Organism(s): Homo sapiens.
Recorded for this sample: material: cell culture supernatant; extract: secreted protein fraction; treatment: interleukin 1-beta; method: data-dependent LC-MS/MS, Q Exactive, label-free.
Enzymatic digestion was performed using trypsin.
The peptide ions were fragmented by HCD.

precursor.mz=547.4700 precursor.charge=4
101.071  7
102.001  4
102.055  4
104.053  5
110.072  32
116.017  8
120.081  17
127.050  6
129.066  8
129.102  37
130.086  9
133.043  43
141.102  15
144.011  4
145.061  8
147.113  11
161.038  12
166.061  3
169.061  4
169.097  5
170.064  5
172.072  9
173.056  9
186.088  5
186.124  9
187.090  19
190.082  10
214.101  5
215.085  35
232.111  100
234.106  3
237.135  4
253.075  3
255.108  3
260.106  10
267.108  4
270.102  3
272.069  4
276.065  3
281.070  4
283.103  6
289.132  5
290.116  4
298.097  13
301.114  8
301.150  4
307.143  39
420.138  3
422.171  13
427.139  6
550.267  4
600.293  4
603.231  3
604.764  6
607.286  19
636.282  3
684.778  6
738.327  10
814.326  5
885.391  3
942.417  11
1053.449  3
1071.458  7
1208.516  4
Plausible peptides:
1. C[Carbamidomethyl]VN[Deamidated]GQC[Carbamidomethyl]VC[Carbamidomethyl]HEGFMGKDC[Carbamidomethyl]K	0.85
2. C[Carbamidomethyl]VNGQ[Deamidated]C[Carbamidomethyl]VC[Carbamidomethyl]HEGFMGKDC[Carbamidomethyl]K	0.15
The fragments leave the site open.
Modified residues: carbamidomethylation on C1, deamidation on N3, carbamidomethylation on C6, carbamidomethylation on C8 and carbamidomethylation on C17
Elemental formula: C86H135N27O30S5
Theoretical neutral mass: 2185.8472 Da
Protein match: Tenascin (TNC, P24821)
Fragment ions under the best match: 101.071: Imm-Q, 102.055: Imm-E, 104.053: Imm-M, 110.072: Imm-H, 120.081: Imm-F, 129.102: y_1-H2O, 130.086: y_1-NH3, 133.043: a_1, 145.061: internal-N[Deamidated]G-CO, 147.113: y_1, 173.056: internal-N[Deamidated]G, 186.088: internal-GQ, 186.124: internal-GK, 232.111: a_2, 260.106: b_2, 267.108: internal-HE, 270.102: internal-C[Carbamidomethyl]H-CO, 276.065: internal-DC[Carbamidomethyl], 289.132: y_2-H2O, 290.116: y_2-NH3, 298.097: internal-C[Carbamidomethyl]H, 301.114: internal-N[Deamidated]GQ, 301.150: internal-GKD, 307.143: y_2, 420.138: internal-C[Carbamidomethyl]VC[Carbamidomethyl], 422.171: y_3, 427.139: internal-C[Carbamidomethyl]HE, 550.267: y_4, 604.764: y_10++, 607.286: y_5, 684.778: y_11++, 738.327: y_6, 814.326: y_13++, 885.391: y_7, 942.417: y_8, 1053.449: y_9-H2O, 1071.458: y_9, 1208.516: y_10